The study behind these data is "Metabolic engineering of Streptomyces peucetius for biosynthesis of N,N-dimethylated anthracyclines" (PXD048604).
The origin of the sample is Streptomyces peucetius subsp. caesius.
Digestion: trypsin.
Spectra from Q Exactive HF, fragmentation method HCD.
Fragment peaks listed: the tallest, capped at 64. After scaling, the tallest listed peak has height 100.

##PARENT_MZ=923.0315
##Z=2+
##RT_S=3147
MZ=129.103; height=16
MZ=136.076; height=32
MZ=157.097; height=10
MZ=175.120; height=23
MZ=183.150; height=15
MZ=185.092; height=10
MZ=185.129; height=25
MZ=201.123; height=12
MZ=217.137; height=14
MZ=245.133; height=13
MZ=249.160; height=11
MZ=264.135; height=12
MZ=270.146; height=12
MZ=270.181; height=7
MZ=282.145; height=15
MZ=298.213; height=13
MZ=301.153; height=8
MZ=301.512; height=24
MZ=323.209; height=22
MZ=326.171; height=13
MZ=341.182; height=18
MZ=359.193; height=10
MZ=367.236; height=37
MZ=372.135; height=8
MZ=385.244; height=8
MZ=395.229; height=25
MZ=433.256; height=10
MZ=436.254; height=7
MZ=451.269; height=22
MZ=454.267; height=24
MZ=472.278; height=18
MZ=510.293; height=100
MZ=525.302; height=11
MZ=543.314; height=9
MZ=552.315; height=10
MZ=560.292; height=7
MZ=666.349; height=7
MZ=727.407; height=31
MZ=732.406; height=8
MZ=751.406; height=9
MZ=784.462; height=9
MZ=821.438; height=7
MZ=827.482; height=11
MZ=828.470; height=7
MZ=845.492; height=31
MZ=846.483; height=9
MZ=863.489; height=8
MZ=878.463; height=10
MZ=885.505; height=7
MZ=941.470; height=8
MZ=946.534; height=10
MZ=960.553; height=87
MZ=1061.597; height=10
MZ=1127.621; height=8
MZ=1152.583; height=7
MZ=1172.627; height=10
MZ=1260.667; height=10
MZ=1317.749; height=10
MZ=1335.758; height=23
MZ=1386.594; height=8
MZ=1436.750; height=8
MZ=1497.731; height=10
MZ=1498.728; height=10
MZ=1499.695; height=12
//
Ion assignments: 510.29 is y5; 863.49 is y8 +PKQ; 960.55 is y9 +P; 1061.60 is y10 +T; 185.13 is b2 +LA; 298.21 is b3 +L; 385.24 is b4 +S; 472.28 is b5 +S; 784.46 is b8 +LAQ; 885.51 is b9 +T; 1335.76 is b13; 395.23 is y4-H2O; 845.49 is y8-H2O; 846.48 is y8-NH3; 1172.63 is y11-NH3; 367.24 is b4-H2O; 454.27 is b5-H2O; 1317.75 is b13-H2O; 157.10 is PS-CO internal; 185.09 is PS internal; 201.12 is LS internal; 264.14 is PPS-H2O internal; 282.15 is PPS internal; 301.15 is AQT internal; 323.21 is PPK internal; 359.19 is ALSS internal; 451.27 is PPKQ internal
Top hit: LALSSLAQTPPKQPPSLP
Match probability: 0.85
Next best: none of these (0.15)
Modifications: none; Elemental formula: C84H141N21O25; Calculated mass: 1844.0407 Da; Error: +4.2 ppm; Share of listed intensity explained: 57%; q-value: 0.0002; Observed mass: 1844.048 Da; Residues whose order the peaks leave open: L1-A2, L6-Q8, P11-Q13, P14-P18